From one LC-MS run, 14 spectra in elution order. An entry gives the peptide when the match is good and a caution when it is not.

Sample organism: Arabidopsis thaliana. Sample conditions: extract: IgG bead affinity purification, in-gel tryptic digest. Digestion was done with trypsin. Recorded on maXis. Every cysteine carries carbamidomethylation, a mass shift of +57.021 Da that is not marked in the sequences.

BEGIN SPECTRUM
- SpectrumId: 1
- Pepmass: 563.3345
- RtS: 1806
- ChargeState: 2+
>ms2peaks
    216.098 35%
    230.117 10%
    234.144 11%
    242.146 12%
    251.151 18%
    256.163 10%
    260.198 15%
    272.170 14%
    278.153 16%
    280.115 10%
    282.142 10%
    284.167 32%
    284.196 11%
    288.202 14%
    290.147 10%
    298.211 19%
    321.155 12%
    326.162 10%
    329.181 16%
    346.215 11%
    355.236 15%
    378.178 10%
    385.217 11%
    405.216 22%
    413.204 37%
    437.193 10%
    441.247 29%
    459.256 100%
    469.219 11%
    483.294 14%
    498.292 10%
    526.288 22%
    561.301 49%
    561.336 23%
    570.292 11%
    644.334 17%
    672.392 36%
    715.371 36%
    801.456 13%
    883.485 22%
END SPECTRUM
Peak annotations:
- y5, 459.256
- y8, 715.371
- internal GTG, 216.098
- y5-18, 441.247
- b3, 298.211
- y7, 644.334
- internal LIAG, 355.236
- y6-17, 570.292
Candidate sequences:
- AILIAGQPGTGK (favoured)
Neutral mass: 1124.654 Da

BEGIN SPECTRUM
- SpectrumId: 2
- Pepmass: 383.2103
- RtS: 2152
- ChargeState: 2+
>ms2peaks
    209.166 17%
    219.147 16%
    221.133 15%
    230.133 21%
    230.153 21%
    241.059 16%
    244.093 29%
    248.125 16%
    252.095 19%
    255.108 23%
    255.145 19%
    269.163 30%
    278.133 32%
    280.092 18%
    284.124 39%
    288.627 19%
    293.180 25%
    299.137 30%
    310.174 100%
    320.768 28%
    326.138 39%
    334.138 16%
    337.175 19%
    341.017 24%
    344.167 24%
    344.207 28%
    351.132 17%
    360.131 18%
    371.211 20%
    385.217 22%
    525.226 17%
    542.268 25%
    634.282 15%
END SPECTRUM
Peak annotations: none
Candidate sequences: unidentified
Neutral mass: 764.406 Da

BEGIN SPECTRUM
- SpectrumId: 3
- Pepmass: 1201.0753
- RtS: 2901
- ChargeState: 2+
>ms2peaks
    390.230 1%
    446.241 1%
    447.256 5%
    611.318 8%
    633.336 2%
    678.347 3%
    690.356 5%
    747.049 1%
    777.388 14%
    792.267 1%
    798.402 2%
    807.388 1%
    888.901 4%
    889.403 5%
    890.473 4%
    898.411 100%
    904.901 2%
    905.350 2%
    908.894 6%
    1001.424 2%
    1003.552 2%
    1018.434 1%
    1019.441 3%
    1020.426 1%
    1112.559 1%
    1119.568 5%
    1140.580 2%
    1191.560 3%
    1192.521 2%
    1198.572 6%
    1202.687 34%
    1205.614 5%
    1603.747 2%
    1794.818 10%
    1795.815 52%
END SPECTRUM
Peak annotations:
- y6, 678.347
- b7, 798.402
- y14, 1603.747
- y7, 807.388
Candidate sequences:
- QEQLGLEPEQEAELEPSSLM[Oxidation]K (uncertain)
Neutral mass: 2400.136 Da

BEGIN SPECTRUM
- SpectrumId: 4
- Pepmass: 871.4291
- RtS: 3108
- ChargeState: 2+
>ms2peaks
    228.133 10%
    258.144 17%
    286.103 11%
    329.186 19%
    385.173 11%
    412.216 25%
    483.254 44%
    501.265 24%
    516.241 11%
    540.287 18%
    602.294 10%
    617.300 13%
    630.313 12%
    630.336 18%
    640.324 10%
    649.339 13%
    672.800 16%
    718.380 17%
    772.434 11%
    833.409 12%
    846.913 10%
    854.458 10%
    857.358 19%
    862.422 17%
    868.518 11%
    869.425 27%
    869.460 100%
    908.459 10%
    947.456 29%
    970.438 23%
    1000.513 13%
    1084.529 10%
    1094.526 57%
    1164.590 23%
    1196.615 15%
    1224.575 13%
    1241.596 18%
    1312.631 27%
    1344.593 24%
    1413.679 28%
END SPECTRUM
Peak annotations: none
Candidate sequences: unassigned
Neutral mass: 1740.844 Da

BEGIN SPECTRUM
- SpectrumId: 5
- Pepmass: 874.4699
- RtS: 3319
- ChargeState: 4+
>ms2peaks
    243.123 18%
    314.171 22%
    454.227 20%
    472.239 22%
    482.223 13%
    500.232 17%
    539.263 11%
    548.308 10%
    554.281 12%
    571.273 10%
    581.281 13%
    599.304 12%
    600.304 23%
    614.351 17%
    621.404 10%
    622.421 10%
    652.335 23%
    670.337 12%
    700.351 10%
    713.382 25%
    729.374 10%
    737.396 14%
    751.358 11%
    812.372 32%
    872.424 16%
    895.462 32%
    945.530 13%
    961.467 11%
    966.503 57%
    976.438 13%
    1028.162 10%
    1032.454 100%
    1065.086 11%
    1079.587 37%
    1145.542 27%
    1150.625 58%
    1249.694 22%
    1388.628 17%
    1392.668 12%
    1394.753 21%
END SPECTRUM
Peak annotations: none
Candidate sequences: no peptide assigned
Neutral mass: 3493.850 Da
Seems to contain ions of: EAEGLVALASAQGTYLR [z=2] - b5 500.232, b6 599.304, b7 670.337, y6 737.396, y8 895.462, y9 966.503, y10 1079.587, y11 1150.625, y12 1249.694

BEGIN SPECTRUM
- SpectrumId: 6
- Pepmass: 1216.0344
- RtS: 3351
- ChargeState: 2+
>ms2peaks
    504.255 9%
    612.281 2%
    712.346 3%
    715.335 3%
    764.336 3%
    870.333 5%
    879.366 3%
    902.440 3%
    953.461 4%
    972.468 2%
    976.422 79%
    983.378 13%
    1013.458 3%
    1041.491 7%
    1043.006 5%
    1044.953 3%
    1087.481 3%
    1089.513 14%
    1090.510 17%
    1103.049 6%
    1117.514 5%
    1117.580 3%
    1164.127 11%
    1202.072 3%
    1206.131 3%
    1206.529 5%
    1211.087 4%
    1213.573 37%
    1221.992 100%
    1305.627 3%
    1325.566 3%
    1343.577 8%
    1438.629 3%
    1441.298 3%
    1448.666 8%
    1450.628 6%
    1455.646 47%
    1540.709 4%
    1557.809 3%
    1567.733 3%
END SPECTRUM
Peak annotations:
- y8, 976.422
- b12, 1455.646
- y9 isotope, 1090.510
- y9, 1089.513
- b8, 983.378
- y4, 504.255
- y12, 1448.666
- b12-17, 1438.629
- y7, 879.366
- y6, 764.336
Candidate sequences:
- YLQM[Oxidation]SDDNPYVIPDMEPTMR (probable)
Explained intensity: 44%
Cleavages seen: 6 of 19
Neutral mass: 2430.054 Da

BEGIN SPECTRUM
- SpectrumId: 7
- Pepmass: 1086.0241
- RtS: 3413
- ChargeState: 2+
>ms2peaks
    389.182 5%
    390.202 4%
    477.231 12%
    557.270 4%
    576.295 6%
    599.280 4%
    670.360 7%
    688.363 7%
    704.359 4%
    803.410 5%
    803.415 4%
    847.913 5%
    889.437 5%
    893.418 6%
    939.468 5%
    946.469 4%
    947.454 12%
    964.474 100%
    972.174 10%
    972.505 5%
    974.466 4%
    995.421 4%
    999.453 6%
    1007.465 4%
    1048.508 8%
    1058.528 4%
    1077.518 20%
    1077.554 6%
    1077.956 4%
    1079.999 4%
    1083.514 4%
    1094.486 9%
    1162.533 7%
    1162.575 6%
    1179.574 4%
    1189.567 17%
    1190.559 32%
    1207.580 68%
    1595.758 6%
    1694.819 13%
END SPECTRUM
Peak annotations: none
Candidate sequences: none found
Neutral mass: 2170.034 Da

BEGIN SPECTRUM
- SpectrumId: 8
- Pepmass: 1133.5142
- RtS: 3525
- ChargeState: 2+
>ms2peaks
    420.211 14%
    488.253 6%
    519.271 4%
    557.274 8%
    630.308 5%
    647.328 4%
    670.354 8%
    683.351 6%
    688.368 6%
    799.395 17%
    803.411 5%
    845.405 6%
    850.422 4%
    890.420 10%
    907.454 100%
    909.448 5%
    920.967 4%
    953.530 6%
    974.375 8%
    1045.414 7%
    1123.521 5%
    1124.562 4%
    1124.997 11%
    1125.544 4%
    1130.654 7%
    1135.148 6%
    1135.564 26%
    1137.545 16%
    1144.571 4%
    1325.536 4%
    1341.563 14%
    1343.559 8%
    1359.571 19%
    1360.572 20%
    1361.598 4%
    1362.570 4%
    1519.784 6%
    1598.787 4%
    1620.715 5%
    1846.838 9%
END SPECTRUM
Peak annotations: none
Candidate sequences: no confident match
Neutral mass: 2265.014 Da

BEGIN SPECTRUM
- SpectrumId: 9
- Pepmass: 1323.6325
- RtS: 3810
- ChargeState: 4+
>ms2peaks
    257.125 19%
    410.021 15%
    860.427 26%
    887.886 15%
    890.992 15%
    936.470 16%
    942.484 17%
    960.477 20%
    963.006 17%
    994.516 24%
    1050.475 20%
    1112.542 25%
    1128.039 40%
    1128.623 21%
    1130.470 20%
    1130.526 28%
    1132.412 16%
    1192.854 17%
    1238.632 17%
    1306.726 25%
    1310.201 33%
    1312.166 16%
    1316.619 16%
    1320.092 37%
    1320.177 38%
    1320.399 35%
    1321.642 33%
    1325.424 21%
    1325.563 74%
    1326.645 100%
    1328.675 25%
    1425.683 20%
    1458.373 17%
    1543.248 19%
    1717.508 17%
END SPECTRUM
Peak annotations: none
Candidate sequences: none found
Neutral mass: 5290.501 Da

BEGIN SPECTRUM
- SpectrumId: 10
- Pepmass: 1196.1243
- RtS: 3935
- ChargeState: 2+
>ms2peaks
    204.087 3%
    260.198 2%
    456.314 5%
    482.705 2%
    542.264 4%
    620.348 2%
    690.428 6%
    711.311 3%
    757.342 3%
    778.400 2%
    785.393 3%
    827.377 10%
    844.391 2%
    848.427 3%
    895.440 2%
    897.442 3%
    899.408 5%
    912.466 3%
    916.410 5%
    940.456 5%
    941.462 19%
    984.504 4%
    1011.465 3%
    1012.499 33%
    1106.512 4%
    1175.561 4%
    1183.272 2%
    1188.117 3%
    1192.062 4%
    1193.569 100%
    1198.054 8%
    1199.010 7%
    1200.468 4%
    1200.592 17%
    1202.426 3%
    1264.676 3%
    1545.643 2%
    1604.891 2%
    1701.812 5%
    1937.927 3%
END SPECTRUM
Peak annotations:
- y6, 690.428
- y4, 456.314
- b17, 1701.812
- b5, 542.264
- y11, 1264.676
- y2, 260.198
- b9, 844.391
- y15, 1604.891
Candidate sequences:
- [Acetyl]-ATPMVSSAGGLLAM[Oxidation]LNEPHPVLK (probable)
Explained intensity: 10%
Cleavages seen: 7 of 22
Neutral mass: 2390.234 Da

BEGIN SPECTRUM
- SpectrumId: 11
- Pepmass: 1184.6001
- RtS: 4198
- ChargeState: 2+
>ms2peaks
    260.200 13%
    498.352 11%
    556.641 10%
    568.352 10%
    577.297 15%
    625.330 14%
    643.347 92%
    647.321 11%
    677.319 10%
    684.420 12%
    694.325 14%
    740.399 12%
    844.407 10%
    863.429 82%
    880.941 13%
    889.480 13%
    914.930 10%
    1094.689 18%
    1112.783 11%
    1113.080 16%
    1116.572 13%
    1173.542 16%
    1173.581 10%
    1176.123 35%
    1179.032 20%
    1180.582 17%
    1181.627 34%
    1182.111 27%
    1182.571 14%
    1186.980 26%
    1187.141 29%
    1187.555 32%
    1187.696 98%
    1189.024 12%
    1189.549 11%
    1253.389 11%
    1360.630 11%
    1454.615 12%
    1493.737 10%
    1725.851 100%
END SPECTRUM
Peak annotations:
- y15, 1725.851
- b6, 643.347
- y15^2, 863.429
- b6-18, 625.330
- y5, 684.420
- b7, 740.399
Candidate sequences:
- TPSLLMPPTPIM[Oxidation]CGGDWPLLR (uncertain)
Neutral mass: 2367.186 Da

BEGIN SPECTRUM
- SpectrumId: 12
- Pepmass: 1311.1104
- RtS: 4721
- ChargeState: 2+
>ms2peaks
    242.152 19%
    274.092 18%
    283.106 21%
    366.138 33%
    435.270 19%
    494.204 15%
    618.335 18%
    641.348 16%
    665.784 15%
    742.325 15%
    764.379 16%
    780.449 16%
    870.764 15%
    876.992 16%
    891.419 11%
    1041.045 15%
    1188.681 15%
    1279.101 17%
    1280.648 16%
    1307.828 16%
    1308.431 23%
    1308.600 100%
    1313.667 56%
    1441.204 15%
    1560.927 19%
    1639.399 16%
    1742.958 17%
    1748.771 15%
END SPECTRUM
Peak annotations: none
Candidate sequences: unidentified
Neutral mass: 2620.206 Da

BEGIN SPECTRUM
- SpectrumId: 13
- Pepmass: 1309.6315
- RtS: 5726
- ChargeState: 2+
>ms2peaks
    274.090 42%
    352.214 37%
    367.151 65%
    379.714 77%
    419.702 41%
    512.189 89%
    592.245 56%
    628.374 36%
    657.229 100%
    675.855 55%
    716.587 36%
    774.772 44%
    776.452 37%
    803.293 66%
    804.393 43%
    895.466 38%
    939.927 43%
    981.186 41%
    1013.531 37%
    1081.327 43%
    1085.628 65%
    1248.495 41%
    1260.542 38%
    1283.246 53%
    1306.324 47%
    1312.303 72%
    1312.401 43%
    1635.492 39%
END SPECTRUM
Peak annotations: none
Candidate sequences: unassigned
Neutral mass: 2617.248 Da

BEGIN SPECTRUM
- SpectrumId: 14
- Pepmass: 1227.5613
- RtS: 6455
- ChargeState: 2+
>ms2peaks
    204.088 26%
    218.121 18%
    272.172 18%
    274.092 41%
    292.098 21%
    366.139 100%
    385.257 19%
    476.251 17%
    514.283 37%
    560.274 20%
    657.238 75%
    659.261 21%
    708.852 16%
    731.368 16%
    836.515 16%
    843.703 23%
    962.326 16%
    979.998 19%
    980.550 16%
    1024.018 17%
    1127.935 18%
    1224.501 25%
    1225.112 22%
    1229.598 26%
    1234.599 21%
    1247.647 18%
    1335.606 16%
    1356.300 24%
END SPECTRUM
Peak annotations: none
Candidate sequences: unknown
Neutral mass: 2453.108 Da